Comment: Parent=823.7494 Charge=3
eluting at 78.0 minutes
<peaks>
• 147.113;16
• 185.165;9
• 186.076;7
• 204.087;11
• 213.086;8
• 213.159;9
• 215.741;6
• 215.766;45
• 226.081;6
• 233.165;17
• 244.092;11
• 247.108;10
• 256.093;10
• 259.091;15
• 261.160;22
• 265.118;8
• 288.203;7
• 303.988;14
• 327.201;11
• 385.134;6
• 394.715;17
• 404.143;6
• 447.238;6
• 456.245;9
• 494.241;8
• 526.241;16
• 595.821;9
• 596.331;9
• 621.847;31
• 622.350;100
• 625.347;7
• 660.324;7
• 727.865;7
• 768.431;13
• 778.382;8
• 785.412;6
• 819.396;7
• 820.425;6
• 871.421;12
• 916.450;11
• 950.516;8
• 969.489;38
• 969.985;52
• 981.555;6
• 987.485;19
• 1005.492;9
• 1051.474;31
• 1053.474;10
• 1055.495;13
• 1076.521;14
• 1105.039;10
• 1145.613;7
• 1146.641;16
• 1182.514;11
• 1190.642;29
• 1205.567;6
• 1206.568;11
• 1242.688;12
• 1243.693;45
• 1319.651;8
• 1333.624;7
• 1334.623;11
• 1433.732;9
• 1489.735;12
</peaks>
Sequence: LFVGDPVWTPYNRPSDHLEAR - 90%
PTMs: none
Chemical formula: C113H165N31O32
Calculated monoisotopic mass: 2468.2237 Da
Matched intensity: 20%
Bond coverage: 7 of 20
From protein: Acireductone dioxygenase (ADI1, Q3ZBL1)
Protein positions: 148-168
Organism: Bos taurus
Stretches of unproven order: L1-F2, G4-D5, P6-V7, P10-D16, H17-R21
Fragment assignments: a2 233.17, b2 261.16, y5 625.35, y12 2+ 727.87, y13 2+ 778.38, y14 2+ 871.42, y16 2+ 969.49, y16 2+ M+1 969.99, y18 2+ 1055.50, y19 2+ 1105.04
Probable second peptide in the scan: VINEPTAAALAYGLDK, 2+, precursor 823.44. Ions: y1 147.11, b2 213.16, b3 327.20, b4 456.25, y12 1190.64, y14 1433.73

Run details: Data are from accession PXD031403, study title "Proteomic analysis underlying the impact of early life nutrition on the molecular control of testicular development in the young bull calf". The sample originates from Bos taurus. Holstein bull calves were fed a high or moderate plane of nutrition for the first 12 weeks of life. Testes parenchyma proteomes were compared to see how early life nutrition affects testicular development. The enzyme used for digestion was trypsin. Which instrument and fragmentation? Q Exactive and HCD.